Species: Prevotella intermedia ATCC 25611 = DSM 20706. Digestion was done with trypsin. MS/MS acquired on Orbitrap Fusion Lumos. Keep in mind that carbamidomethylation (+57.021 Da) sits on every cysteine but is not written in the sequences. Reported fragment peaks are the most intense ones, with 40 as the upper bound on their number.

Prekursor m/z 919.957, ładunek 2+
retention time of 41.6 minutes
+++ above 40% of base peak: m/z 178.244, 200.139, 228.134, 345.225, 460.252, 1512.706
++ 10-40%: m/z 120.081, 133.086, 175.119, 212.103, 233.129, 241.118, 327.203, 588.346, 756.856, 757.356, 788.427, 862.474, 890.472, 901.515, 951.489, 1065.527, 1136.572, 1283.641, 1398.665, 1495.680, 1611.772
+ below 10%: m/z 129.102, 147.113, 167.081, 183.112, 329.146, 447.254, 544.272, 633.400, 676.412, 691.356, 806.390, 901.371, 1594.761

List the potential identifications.
NLVNDFANYAEKN[Deamidated]GLR
Certainty: very strong

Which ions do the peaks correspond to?
imm F 120.081
y1 175.119
a2 200.139
b2 228.134
b3 327.203
int(VND) 329.146
y3 345.225
y4 460.252
y5 588.346
y13²⁺ 756.856
b7-NH3 757.356
y7 788.427
y14²⁺ 806.390
y8 951.489
y9 1065.527
y10 1136.572
y11 1283.641
y12 1398.665
y13-NH3 1495.680
y13 1512.706
y14-NH3 1594.761
y14 1611.772

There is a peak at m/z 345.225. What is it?
The ion observed at m/z 345.225 is y3. It represents the last 3 residues (GLR), charge 1+.

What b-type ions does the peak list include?
b2 and b3.